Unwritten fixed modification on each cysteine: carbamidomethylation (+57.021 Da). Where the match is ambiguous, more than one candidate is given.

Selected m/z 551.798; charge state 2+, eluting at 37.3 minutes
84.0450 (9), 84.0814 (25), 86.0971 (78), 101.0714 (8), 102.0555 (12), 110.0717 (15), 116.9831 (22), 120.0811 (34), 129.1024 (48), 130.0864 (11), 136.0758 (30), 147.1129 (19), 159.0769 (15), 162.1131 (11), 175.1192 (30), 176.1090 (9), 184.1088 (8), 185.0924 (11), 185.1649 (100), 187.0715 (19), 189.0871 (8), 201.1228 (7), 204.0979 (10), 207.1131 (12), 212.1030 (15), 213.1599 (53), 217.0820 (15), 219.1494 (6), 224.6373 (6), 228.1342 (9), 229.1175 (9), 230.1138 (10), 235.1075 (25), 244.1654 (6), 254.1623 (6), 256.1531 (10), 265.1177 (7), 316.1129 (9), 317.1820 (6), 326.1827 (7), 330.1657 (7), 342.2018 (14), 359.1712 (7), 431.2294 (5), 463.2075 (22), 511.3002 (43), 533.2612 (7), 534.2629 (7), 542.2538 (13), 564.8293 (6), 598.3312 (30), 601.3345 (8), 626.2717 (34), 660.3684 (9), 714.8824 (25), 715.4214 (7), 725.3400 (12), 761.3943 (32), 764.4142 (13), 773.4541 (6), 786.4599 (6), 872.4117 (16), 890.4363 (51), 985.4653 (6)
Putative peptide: LVEYSPAPAR
Confidence: 99%
Elemental formula: C50H79N13O15
Cleavages seen: 5 of 9
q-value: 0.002
Protein match: Similar to Uncharacterized protein conserved in bacteria with a cystatin-like fold (Uncharacterized, D7FN21)
Residues: 358-367
Organism: Ectocarpus siliculosus
Observed mass: 1101.581 Da
Marked peaks: 84.0450 immonium E-H2O, 86.0971 immonium L/I, 102.0555 immonium E, 136.0758 immonium Y, 175.1192 y1+, 185.0924 int(SP), 185.1649 a2+, 201.1228 int(VE-CO), 213.1599 b2+, 229.1175 int(VE), 256.1531 y5++, 326.1827 y3-NH3+, 342.2018 b3+, 511.3002 y5+, 598.3312 y6+, 761.3943 y7+, 890.4363 y8+

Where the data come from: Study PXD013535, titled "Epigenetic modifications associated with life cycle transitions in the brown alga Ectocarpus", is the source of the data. In terms of species, the sample is from Ectocarpus siliculosus. Sample details: strain: Ec32; material: histones from isolated nuclei; extract: acid-extracted histones, SDS-PAGE gel band, protease digest. The enzyme used for digestion was trypsin. Fragmentation: HCD; instrument: Q Exactive HF-X.